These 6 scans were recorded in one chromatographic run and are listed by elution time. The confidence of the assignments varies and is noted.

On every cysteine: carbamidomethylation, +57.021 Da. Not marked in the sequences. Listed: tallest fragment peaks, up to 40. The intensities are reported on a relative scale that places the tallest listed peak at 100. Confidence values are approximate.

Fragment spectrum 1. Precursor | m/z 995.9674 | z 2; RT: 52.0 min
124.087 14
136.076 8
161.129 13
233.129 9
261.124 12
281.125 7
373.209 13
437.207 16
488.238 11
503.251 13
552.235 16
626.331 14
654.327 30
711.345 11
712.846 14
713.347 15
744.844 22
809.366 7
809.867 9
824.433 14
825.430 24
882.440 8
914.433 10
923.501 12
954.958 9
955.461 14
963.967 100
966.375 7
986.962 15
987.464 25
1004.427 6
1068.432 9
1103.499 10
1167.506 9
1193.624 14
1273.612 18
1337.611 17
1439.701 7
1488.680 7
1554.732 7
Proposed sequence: YPIEHGIITNWDDM[Oxidation]E[Methyl]K (confidence 0.20) / YPIEHGIITNWDDM[Oxidation]EK[Methyl] (confidence 0.20) / something unlisted (confidence 0.60)
Localization is not certain.
Marked peaks (top candidate): {"precursor-CH4SO^2+": 963.967, "b11-NH3^2+": 654.327, "precursor-H2O^2+ M+1": 987.464, "y12^2+": 744.844, "y3": 437.207, "y4": 552.235, "precursor-H2O^2+": 986.962, "y12-CH4SO^2+ M+1": 713.347, "y12-CH4SO^2+": 712.846, "y3-CH4SO": 373.209, "b4": 503.251, "b8": 923.501, "b2": 261.124, "y4-CH4SO": 488.238, "b12-H2O^2+": 711.345, "y15^2+": 914.433, "y13^2+ M+1": 809.867, "a2": 233.129, "y8": 1068.432, "y15-CH4SO^2+": 882.440, "imm. Y": 136.076, "y13^2+": 809.366, "y12": 1488.680, "b12": 1439.701, "b13": 1554.732, "y8-CH4SO": 1004.427}

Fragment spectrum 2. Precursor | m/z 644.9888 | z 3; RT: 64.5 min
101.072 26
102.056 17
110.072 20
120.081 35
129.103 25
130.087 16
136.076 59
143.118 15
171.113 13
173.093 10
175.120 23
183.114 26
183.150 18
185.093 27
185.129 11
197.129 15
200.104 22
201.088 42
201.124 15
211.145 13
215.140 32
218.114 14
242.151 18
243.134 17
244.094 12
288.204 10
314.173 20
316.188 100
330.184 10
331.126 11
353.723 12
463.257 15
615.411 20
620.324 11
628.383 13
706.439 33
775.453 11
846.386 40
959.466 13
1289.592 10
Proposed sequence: KLEGDSTDLSDQIAELQA (confidence 0.60) / something unlisted (confidence 0.40)
Marked peaks: {"y2-NH3": 201.088, "b8": 846.386, "imm. Q": 101.072, "y2-H2O": 200.104, "y3-NH3": 314.173, "imm. E": 102.056, "y2": 218.114, "b9": 959.466, "b12": 1289.592}

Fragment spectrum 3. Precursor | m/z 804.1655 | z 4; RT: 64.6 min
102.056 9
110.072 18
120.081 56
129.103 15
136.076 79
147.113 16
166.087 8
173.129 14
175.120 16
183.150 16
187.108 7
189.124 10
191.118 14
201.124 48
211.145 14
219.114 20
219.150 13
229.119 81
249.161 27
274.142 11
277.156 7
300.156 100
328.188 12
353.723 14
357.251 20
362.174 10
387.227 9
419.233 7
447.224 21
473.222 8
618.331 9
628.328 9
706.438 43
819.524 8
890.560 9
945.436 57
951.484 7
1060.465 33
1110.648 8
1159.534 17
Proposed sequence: unassigned

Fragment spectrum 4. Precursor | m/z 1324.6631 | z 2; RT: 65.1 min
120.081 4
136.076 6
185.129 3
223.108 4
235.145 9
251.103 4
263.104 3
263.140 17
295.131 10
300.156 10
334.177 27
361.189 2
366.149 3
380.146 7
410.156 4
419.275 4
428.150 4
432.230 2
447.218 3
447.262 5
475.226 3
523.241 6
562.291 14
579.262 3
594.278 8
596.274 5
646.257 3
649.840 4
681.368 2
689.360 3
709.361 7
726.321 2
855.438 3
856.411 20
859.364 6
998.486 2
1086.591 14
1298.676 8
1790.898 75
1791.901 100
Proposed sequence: AAASSSPERSYELPDGQVITIGNER at M+1 (confidence 0.60) / something unlisted (confidence 0.40)
Marked peaks: {"y16 M+1": 1791.901, "y16": 1790.898, "y10": 1086.591, "y12": 1298.676, "int SYE": 380.146, "imm. Y": 136.076, "y12^2+": 649.840, "y6": 689.360, "y4": 475.226}

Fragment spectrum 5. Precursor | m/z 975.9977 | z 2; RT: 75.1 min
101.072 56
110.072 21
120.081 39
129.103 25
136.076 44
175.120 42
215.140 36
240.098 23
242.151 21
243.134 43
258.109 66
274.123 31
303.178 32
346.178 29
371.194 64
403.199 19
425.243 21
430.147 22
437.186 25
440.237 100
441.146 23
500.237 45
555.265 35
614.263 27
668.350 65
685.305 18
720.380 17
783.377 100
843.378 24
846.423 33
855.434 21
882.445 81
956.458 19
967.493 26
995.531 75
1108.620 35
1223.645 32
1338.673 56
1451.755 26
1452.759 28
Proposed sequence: LQQ[Deamidated]ELDDLLVDLDHQR (confidence 0.60) / LQ[Deamidated]QELDDLLVDLDHQR (confidence 0.35)
Localization is not certain.
Marked peaks (top candidate): {"y6": 783.377, "y3": 440.237, "y7": 882.445, "y8": 995.531, "int QQ[Deamidated]": 258.109, "y5": 668.350, "b3": 371.194, "y11": 1338.673, "imm. Q": 101.072, "b4": 500.237, "int EL": 243.134, "y1": 175.120, "int EL-CO": 215.140, "y9": 1108.620, "y4": 555.265, "y14-H2O^2+": 846.423, "y10": 1223.645, "y2": 303.178, "y12 M+1": 1452.759, "y12": 1451.755, "b7": 843.378, "b2": 242.151, "imm. H": 110.072, "b8": 956.458}

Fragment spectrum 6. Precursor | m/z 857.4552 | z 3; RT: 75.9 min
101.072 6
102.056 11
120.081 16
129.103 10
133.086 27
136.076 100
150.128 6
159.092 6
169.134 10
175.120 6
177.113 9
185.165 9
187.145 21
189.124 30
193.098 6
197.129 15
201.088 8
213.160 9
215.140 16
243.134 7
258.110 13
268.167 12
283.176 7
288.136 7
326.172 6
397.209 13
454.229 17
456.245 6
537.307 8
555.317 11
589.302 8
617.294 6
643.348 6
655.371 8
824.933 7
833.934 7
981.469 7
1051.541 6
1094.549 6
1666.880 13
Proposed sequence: TLTGTVIDSGDGVTHVIPVAEGYVIG (confidence 0.60) / something unlisted (confidence 0.40)
Marked peaks: {"imm. Y": 136.076, "y2": 189.124, "a2": 187.145, "int PVAEG": 454.229, "b2": 215.140, "b2-H2O": 197.129, "int PVAE": 397.209, "int AEG": 258.110, "b17": 1666.880, "int PVA": 268.167, "b6-H2O": 555.317, "imm. E": 102.056, "int VI-CO": 185.165, "int VI": 213.160, "int AE": 201.088, "b17-H2O^2+": 824.933, "b17^2+": 833.934, "int PVAEGY": 617.294, "b22-H2O^2+": 1051.541, "b5-H2O": 456.245}

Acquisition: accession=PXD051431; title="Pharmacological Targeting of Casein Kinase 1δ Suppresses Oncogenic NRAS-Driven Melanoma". Sample organism: Homo sapiens. Experimental condition: strain: SK-MEL-103; material: cells; treatment: bait: FLAG-S-NRAS Q61R; extract: tandem affinity purification (anti-FLAG then S-protein). Cleavage enzyme: trypsin. Measured on Q Exactive (HCD).